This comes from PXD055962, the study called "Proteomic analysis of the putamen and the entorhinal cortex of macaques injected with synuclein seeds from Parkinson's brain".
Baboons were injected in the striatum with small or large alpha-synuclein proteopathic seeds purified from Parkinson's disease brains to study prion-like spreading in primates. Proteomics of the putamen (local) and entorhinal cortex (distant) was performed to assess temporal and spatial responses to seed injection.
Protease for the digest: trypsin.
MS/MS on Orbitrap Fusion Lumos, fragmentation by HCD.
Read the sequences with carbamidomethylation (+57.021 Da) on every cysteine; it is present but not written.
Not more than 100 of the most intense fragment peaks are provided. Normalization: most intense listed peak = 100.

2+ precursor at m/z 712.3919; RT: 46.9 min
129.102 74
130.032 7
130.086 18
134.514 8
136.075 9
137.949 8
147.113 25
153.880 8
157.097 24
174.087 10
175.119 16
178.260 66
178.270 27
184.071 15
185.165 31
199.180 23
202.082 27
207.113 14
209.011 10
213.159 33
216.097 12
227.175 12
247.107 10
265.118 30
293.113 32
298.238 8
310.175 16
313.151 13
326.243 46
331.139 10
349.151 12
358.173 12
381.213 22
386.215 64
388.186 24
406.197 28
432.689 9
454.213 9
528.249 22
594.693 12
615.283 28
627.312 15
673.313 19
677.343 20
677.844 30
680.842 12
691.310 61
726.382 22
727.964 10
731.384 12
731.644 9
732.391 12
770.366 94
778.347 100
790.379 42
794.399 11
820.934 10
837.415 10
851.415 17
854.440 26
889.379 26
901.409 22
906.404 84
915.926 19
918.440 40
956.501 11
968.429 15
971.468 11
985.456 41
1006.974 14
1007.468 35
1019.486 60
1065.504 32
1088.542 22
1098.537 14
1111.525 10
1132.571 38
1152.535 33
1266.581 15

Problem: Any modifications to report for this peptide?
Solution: The answer is no.

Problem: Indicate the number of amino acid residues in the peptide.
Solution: The peptide is 13 residues long.

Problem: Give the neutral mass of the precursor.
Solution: The calculation (m/z − 1.00728) × 2 returns 1422.769 Da.

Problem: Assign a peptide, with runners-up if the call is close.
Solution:
1. LVLINTPPGDQEK: high, 99%

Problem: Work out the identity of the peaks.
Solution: 770.37 -> y7, 129.10 -> y1-H2O, 326.24 -> b3, 985.46 -> y9, 213.16 -> b2, 185.17 -> a2, 147.11 -> y1, 673.31 -> y6, 130.09 -> y1-NH3, 968.43 -> y9-NH3, 1098.54 -> y10
Apparently also in the isolation window: GVNSFQVYM[+15.9949]AYK, charge 2, m/z 711.84; its peaks: 157.10 -> b2, 310.18 -> y2, 358.17 -> b4, 381.21 -> y3, 528.25 -> y4, 691.31 -> y5, 790.38 -> y6, 918.44 -> y7, 1065.50 -> y8, 1152.54 -> y9, 1266.58 -> y10